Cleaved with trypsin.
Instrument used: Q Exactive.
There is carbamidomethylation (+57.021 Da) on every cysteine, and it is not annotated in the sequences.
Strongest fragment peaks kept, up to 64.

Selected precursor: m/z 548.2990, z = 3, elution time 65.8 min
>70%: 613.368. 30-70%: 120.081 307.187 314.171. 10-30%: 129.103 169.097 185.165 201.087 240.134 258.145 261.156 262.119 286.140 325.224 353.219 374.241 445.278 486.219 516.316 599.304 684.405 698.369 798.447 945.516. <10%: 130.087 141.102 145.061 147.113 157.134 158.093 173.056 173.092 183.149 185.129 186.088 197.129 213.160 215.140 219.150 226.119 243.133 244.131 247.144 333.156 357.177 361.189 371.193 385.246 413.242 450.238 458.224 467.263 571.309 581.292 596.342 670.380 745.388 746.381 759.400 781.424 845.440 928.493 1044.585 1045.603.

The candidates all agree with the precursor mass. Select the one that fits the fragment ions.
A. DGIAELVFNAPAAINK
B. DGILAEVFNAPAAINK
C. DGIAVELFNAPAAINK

Choice A (DGIAELVFNAPAAINK).

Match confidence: 99%
Annotation: 120.081 -> immonium F | 129.103 -> y1-H2O | 130.087 -> y1-NH3 | 141.102 -> int. AP-CO | 145.061 -> a2 | 147.113 -> y1 | 157.134 -> int. IA-CO | 158.093 -> int. NA-CO | 169.097 -> int. AP | 173.056 -> b2 | 173.092 -> int. AE-CO | 185.129 -> int. IA | 185.165 -> int. LV-CO | 186.088 -> int. NA | 201.087 -> int. AE | 213.160 -> int. LV | 215.140 -> int. EL-CO | 219.150 -> int. VF-CO | 240.134 -> int. APA | 243.133 -> int. EL | 244.131 -> y2-NH3 | 247.144 -> int. VF | 258.145 -> a3 | 261.156 -> y2 | 262.119 -> int. FN | 286.140 -> b3 | 307.187 -> y6++ | 314.171 -> int. IAE | 333.156 -> int. FNA | 353.219 -> int. PAAI | 357.177 -> b4 | 361.189 -> int. VFN | 371.193 -> int. GIAE | 374.241 -> y3 | 413.242 -> int. AELV | 445.278 -> y4 | 458.224 -> a5 | 467.263 -> int. PAAIN | 486.219 -> b5 | 516.316 -> y5 | 571.309 -> a6 | 581.292 -> b6-H2O | 596.342 -> y6-NH3 | 599.304 -> b6 | 613.368 -> y6 | 670.380 -> a7 | 684.405 -> y7 | 698.369 -> b7 | 781.424 -> y8-NH3 | 798.447 -> y8 | 845.440 -> b8 | 928.493 -> y9-NH3 | 945.516 -> y9 | 1044.585 -> y10 | 1045.603 -> y10 isotope